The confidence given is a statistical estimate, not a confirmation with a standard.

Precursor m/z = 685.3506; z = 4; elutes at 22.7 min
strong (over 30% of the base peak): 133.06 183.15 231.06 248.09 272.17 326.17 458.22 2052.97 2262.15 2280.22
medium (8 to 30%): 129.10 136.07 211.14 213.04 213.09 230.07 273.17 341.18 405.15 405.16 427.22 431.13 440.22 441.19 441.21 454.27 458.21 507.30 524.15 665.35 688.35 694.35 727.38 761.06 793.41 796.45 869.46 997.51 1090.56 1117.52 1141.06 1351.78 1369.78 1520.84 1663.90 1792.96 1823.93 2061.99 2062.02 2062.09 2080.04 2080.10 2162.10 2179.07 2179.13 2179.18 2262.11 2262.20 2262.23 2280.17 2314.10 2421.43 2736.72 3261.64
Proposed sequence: LPDKTLQFVKDHPLMDDSVTPIDN, probability 90%
Monoisotopic mass: 2737.3633 Da | Error: +3.7 ppm | Backbone bonds with an ion: 11 of 23 | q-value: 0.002 | Protein: Semaphorin-4D (SEMA4D, Q92854) | Order taken from the database: L1-P2, T5-Q7, F8-D17
Interpreted peaks: 133.06 (y1), 248.09 (y2), 458.22 (y4), 211.14 (b2), 326.17 (b3), 454.27 (b4), 796.45 (b7), 997.51 (b17^2), 665.35 (b17^3), 694.35 (b18^3), 1090.56 (b19^2), 727.38 (b19^3), 1141.06 (b20^2), 761.06 (b20^3), 793.41 (b21^3), 869.46 (b23^3), 230.07 (y2-18), 231.06 (y2-17), 440.22 (y4-18), 441.19 (y4-17), 2052.97 (y18-18), 2162.10 (b19-18), 183.15 (a2), 341.18 (int PDK), 427.22 (int TPID)

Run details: Origin (species): Homo sapiens. Conditions of this sample: run type: fraction series; strain: IHW09004; material: HLA-homozygous B lymphoblastoid cells; medium: RPMI with 15% fetal bovine serum and sodium pyruvate; extract: HLA-DQ-bound peptides (SPVL3 antibody affinity eluate); fraction: RP-HPLC fraction 23. The samples were not digested with a protease. The instrument was TripleTOF 5600.